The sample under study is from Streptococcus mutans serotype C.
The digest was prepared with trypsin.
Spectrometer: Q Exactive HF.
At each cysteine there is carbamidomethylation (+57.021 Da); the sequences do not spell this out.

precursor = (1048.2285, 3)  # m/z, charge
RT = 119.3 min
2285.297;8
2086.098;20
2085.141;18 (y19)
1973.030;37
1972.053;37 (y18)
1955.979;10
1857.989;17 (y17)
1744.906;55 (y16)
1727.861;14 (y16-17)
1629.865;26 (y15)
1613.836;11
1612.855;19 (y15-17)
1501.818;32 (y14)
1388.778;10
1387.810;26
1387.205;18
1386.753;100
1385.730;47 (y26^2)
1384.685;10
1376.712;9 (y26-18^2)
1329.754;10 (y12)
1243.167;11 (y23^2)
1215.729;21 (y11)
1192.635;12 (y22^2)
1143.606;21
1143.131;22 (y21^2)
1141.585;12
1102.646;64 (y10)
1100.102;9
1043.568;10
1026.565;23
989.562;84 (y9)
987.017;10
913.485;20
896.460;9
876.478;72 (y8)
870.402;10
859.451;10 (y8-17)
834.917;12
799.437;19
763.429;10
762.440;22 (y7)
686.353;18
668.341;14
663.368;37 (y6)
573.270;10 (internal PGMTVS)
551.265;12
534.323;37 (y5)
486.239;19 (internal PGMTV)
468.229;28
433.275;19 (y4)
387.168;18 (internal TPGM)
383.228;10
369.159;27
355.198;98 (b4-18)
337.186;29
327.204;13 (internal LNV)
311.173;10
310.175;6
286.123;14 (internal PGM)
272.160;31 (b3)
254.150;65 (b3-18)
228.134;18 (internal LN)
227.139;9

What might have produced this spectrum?
GLTTPGMTVSLLNIDQDGNLLLNVETGTKK [confident, 99%]

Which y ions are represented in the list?
y4, y5, y6, y7, y8, y9, y10, y11, y12, y14, y15, y16, y17, y18, y19, y21, y22, y23 and y26.

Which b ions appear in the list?
b3.